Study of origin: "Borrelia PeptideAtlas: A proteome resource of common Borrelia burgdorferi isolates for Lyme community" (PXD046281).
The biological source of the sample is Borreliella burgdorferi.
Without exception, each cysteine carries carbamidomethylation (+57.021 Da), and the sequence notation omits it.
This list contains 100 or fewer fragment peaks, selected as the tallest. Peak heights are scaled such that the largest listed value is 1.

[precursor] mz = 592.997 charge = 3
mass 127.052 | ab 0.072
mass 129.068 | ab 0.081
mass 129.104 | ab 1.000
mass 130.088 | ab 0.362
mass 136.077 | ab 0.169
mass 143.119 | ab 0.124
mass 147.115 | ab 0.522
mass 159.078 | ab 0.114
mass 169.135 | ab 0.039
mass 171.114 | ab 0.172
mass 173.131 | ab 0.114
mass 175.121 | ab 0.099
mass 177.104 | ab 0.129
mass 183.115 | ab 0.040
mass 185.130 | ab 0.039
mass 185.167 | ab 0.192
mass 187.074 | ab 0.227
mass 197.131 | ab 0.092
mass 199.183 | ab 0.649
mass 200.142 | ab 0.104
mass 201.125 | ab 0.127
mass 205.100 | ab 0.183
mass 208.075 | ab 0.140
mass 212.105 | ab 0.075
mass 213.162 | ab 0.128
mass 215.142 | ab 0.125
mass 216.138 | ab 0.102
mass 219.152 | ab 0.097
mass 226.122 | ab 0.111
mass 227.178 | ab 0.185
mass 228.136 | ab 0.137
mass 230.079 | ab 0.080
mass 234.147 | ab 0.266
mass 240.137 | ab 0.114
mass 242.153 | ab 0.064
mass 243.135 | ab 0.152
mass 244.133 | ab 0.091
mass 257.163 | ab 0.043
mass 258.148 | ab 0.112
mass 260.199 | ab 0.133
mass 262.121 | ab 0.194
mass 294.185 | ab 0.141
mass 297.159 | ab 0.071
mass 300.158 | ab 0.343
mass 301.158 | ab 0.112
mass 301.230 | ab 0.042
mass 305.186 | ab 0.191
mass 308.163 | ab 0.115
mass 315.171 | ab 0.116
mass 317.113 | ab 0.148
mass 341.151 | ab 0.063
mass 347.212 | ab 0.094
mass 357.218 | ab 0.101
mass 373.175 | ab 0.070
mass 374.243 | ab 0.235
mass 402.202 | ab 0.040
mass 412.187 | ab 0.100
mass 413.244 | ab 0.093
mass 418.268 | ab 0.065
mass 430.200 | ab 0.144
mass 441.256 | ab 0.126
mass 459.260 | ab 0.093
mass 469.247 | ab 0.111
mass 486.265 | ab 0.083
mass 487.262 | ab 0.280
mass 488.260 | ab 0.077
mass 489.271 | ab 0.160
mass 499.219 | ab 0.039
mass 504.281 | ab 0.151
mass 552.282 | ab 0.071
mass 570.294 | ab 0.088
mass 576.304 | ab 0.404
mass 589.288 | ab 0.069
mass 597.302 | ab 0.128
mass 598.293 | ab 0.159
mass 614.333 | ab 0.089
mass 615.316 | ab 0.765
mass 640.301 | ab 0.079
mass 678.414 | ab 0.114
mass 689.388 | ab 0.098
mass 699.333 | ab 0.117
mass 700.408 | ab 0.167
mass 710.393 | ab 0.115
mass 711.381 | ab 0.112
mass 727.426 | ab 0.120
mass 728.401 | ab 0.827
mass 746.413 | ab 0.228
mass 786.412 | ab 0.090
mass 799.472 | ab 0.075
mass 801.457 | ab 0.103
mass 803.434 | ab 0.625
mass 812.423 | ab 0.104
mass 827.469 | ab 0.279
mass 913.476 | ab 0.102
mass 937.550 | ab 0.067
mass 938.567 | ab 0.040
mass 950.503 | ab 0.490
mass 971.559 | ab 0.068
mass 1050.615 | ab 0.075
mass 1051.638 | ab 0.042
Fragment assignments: 129.104 = y1-H2O | 130.088 = y1-NH3 | 143.119 = internal-GL-CO | 147.115 = y1 | 171.114 = internal-GL | 173.131 = internal-LS-CO | 177.104 = internal-FG-CO | 183.115 = internal-LS-H2O | 185.167 = internal-IV-CO | 200.142 = internal-VQ-CO | 201.125 = internal-LS | 205.100 = internal-FG | 213.162 = internal-IV | 228.136 = internal-VQ | 230.079 = internal-DN | 240.137 = internal-GLS-H2O | 242.153 = internal-QI | 244.133 = b5^2 | 258.148 = internal-GLS | 260.199 = y2 | 262.121 = internal-FGG | 297.159 = internal-SVQ-H2O | 301.158 = b3 | 308.163 = b6^2 | 315.171 = internal-SVQ | 317.113 = internal-SDN | 357.218 = y3-NH3 | 373.175 = internal-GLSD | 374.243 = y3 | 430.200 = internal-N[Deamidated]SVQ | 459.260 = a5 | 469.247 = b5-H2O | 487.262 = b5 | 488.260 = b5+i | 489.271 = y4 | 576.304 = y5 | 597.302 = b6-H2O | 598.293 = b6-NH3 | 615.316 = b6 | 689.388 = y6 | 700.408 = a7 | 710.393 = b7-H2O | 711.381 = b7-NH3 | 728.401 = b7 | 746.413 = y7 | 786.412 = y8-NH3 | 799.472 = a8 | 803.434 = y8 | 827.469 = b8 | 950.503 = y9
Plausible peptides:
1. KGN[Deamidated]SVQIVFGGLSDNIK: 98%
Modified residues: deamidation on N3 | Calculated mass: 1775.9418 Da | Intensity explained: 64% | Bonds covered: 13 of 16 | Measured neutral mass: 1775.969 Da